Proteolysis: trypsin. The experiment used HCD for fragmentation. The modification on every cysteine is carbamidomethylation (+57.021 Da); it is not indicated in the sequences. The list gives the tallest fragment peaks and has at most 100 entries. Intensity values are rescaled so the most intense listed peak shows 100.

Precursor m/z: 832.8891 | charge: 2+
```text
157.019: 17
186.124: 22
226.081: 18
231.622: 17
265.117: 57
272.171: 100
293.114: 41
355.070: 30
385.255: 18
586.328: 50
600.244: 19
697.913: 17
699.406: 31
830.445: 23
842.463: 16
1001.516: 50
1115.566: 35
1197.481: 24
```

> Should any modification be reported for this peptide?
No.

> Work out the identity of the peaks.
y2 +PR (272.171) | y3 +I (385.255) | y5 +NS (586.328) | y6 +I (699.406) | y7 +M (830.445) | y9 +GN (1001.516) | y10 +N (1115.566) | b2 +YE (293.114) | a2 (265.117)

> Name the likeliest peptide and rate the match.
YEEQNGNMINSIPR (prob. 0.99)

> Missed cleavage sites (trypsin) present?
Count: 0.